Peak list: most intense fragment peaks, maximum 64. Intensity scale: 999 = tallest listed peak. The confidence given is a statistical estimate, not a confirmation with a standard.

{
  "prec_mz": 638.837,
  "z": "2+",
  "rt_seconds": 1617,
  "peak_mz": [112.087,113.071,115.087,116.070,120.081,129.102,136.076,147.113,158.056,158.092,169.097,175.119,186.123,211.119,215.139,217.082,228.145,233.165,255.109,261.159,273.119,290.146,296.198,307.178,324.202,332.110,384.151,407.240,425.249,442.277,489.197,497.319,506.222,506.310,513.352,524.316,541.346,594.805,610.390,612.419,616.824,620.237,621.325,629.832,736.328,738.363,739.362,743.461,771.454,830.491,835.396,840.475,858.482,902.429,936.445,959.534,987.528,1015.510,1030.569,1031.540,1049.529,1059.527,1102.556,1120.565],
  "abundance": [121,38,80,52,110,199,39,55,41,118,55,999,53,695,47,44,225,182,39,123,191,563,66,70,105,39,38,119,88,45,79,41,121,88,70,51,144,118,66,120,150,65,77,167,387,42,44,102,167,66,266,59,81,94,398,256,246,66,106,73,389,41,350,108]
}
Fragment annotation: 175.119 [y1] | 290.146 [y2] | 506.222 [y4] | 736.328 [y6] | 835.396 [y7] | 936.445 [y8] | 1049.529 [y9] | 228.145 [b2] | 442.277 [b4] | 541.346 [b5] | 771.454 [b7] | 858.482 [b8] | 987.528 [b9] | 1102.556 [b10] | 158.092 [y1-17] | 273.119 [y2-17] | 489.197 [y4-17] | 620.237 [y5-17] | 594.805 [y10-17^2+] | 211.119 [b2-17] | 324.202 [b3-17] | 425.249 [b4-17] | 524.316 [b5-17] | 840.475 [b8-18] | 513.352 [a5] | 743.461 [a7] | 830.491 [a8] | 959.534 [a9] | 629.832 [precursor-18^2+] | 215.139 [internal LT] | 217.082 [internal SE] | 332.110 [internal SED] | 112.087 [R-17 immonium]
Proposed sequence: ARLTVVMSEDR 99%
PTMs: none
Calculated mass: 1275.6605 Da
Matched intensity: 73%

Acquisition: Experimental condition: run type: standard. These are HCD spectra. Origin: chemical peptide synthesis.